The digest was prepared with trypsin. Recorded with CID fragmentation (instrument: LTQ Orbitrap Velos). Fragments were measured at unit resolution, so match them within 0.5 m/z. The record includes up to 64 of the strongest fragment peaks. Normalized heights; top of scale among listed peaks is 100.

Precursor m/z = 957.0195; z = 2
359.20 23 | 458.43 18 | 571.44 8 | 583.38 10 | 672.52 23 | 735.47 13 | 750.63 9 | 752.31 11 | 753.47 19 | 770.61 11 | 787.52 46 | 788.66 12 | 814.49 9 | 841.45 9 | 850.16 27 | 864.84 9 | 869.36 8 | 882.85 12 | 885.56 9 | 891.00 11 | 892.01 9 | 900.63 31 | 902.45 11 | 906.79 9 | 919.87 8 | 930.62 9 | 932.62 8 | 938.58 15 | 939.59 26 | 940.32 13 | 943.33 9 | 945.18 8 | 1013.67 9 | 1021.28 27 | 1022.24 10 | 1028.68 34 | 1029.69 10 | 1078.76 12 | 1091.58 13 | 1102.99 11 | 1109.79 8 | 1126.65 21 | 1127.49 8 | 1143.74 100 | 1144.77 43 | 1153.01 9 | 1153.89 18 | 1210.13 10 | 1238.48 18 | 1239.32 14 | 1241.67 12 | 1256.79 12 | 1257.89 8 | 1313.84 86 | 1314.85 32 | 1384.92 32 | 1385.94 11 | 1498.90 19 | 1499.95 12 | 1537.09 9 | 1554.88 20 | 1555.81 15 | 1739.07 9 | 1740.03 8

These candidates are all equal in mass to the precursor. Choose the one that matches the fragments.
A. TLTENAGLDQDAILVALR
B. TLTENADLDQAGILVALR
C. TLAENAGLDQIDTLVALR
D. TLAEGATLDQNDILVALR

C
Matched b and y fragment ions: 7 for A, 8 for B, 22 for C and 9 for D.

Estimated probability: 0.99
Identified fragments: 359.20 is y3, 458.43 is y4, 571.44 is y5, 583.38 is b6-17, 672.52 is y6, 753.47 is b8-17, 770.61 is b8, 787.52 is y7, 788.66 is y7 13C, 814.49 is y15^2, 850.16 is y16^2, 885.56 is b9, 900.63 is y8, 906.79 is y17^2, 1013.67 is b10, 1028.68 is y9, 1029.69 is y9 13C, 1109.79 is b11-17, 1126.65 is b11, 1127.49 is b11 13C, 1143.74 is y10, 1144.77 is y10 13C, 1241.67 is b12, 1256.79 is y11, 1257.89 is y11 13C, 1313.84 is y12, 1314.85 is y12 13C, 1384.92 is y13, 1385.94 is y13 13C, 1498.90 is y14, 1499.95 is y14 13C, 1554.88 is b15, 1555.81 is b15 13C, 1739.07 is b17, 1740.03 is b17 13C